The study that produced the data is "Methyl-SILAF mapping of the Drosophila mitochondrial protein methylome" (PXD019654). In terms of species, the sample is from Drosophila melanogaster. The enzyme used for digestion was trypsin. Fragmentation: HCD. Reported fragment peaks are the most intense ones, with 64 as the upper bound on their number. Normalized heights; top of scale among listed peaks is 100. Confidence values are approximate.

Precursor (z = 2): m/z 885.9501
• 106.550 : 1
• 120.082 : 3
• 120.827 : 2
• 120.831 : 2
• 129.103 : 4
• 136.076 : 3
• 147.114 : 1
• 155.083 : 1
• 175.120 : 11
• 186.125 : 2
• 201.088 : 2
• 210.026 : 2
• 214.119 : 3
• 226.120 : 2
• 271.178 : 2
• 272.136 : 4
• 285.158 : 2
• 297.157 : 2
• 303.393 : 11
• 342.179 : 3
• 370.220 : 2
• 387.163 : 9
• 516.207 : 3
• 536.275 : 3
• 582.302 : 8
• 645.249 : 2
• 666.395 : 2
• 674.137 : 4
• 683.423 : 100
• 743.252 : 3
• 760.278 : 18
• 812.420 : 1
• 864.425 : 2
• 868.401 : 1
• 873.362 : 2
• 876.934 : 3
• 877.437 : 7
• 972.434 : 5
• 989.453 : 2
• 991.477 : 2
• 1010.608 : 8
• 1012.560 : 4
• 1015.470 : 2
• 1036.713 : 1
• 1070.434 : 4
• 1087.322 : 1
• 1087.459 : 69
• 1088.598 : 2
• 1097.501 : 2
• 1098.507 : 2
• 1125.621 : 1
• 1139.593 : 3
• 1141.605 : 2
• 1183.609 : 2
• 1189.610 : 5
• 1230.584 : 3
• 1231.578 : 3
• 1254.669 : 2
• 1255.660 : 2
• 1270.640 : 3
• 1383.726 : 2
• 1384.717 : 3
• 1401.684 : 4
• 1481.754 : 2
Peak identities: 175.120 -> y1 +R | 991.477 -> y8 | 1189.610 -> y10 +VV | 1401.684 -> y12 +PD | 214.119 -> b2 +NV | 370.220 -> b3 +R | 582.302 -> b5 +PD | 1139.593 -> b10 | 342.179 -> y3-17 | 186.125 -> a2 | 877.437 -> precursor-17^2+
Ranking:
- NVRPDVVMVELC[Carbamidomethyl]PSR	90%
Modified residues: carbamidomethylation on C12 | Calculated mass: 1769.8917 Da | Error: -3.4 ppm | Share of listed intensity explained: 13% | Backbone bonds with an ion: 6 of 14 | Protein's organism: Drosophila melanogaster | Neutral mass: 1769.886 Da